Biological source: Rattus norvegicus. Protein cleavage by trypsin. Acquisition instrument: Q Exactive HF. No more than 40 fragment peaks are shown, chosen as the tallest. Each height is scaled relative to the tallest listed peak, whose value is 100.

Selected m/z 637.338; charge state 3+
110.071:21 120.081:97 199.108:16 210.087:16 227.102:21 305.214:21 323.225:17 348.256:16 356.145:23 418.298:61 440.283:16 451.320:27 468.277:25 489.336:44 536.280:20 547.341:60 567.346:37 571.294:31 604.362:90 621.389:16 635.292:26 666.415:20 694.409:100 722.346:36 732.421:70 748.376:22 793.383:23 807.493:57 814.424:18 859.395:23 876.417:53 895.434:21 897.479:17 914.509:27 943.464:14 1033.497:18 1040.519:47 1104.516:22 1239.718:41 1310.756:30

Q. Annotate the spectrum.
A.
  635.29 y5
  748.38 y6 +I
  418.30 b1 +[TMTpro]-L
  547.34 b2 +E
  694.41 b3 +F
  807.49 b4 +L
  571.29 y5-CH4SO
  666.42 a3
  356.15 internal PEE
  120.08 Imm-F
  305.21 intact tag

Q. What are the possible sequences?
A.
1. [TMTpro]-LEFLPEEIGQM[Oxidation]QR (99%)